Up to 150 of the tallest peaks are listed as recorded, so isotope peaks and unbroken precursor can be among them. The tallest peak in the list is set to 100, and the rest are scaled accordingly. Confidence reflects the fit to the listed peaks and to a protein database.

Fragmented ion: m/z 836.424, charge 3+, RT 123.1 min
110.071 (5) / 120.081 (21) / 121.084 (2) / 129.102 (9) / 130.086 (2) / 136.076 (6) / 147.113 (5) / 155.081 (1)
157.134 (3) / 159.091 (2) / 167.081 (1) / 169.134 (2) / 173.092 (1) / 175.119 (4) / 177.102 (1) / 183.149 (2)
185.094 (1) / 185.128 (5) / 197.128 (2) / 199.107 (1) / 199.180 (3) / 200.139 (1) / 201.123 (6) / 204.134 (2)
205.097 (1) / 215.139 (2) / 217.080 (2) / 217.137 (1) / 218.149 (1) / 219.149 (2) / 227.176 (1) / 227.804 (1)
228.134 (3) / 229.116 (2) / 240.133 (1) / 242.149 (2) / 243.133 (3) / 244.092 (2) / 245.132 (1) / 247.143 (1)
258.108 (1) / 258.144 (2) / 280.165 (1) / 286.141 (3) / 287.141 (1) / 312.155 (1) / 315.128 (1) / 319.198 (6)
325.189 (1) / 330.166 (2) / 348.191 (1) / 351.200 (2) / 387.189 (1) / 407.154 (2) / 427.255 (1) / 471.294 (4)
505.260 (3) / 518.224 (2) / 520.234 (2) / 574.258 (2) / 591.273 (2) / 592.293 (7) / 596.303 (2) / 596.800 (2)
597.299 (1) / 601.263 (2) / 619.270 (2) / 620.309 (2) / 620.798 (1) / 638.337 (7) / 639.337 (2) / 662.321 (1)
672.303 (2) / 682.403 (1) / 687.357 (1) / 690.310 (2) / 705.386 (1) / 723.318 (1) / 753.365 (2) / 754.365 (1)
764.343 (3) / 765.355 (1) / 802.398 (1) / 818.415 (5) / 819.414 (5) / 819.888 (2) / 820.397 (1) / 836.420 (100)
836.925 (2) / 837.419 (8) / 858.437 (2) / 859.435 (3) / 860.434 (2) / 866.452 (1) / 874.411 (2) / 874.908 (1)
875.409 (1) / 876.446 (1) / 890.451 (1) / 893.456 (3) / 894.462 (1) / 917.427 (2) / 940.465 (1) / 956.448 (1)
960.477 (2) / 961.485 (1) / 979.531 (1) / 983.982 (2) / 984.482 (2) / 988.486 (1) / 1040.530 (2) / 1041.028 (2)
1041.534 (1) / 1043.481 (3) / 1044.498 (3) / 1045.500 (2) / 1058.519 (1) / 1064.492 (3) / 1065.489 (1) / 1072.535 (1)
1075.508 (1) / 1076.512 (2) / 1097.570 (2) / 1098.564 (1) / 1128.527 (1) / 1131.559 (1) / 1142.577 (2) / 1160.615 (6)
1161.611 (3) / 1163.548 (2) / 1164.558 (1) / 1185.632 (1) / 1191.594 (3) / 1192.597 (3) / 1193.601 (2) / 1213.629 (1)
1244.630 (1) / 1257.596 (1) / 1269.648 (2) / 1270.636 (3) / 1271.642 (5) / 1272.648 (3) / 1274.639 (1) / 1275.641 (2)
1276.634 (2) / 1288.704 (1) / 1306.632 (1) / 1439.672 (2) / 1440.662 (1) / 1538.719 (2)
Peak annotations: y1 +R = 175.12, y5 = 638.34, y6 +D = 753.37, y7 +I = 866.45, y8 +L = 979.53, y9 +Y = 1142.58, y10 +A = 1213.63, y14^2+ = 859.44, b17^2+ = 983.98, y16-17^2+ = 988.49, b7-17^2+ = 387.19, p^3+ = 836.42, int AYL = 348.19, Imm-H = 110.07, Imm-F = 120.08, Imm-Y = 136.08, Imm-F isotope = 121.08, y5 isotope = 639.34, y6 isotope = 754.37, b17^2+ isotope = 984.48
Peptide call: KGDDVKFEEFVAYLIDPHTQR, 90%
Protein: Carbohydrate sulfotransferase 11 (Chst11, Q9JME2); Neutral mass: 2506.250 Da

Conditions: organism=Mus musculus. The peptides come from proteins digested with trypsin. Measured on Orbitrap Exploris 480 (HCD).